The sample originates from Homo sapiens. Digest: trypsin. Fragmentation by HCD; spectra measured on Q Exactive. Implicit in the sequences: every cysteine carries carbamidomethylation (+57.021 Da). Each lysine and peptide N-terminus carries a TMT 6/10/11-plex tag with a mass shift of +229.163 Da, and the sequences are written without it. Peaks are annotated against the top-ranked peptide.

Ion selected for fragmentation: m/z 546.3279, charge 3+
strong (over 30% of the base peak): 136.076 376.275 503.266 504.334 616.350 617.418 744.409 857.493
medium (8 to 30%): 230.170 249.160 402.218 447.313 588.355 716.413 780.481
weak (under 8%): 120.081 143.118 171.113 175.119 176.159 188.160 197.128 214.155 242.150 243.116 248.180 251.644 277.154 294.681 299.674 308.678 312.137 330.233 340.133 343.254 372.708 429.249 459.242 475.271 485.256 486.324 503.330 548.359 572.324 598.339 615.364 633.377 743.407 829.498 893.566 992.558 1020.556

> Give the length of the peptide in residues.
A total of 11 residues.

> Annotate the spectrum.
376.275 = y1; 447.313 = y2; 504.334 = y3; 617.418 = y4; 780.481 = y5; 893.566 = y6; 402.218 = b2; 503.266 = b3; 616.350 = b4; 744.409 = b5; 857.493 = b6; 1020.556 = b7; 486.324 = y3-H2O; 485.256 = b3-H2O; 598.339 = b4-H2O; 475.271 = a3; 588.355 = a4; 716.413 = a5; 829.498 = a6; 992.558 = a7; 143.118 = int LG-CO; 171.113 = int LG; 214.155 = int IQ-CO; 242.150 = int IQ; 249.160 = int LY-CO; 277.154 = int LY; 136.076 = imm(Y); 230.170 = tag ion

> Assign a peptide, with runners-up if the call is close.
GDTIQLYLGAK [0.99]

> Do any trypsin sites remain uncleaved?
No, none.

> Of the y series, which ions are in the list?
y1, y2, y3, y4, y5 and y6.

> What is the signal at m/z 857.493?
The ion observed at m/z 857.493 is b6. It represents the first 6 residues (GDTIQL), charge 1+.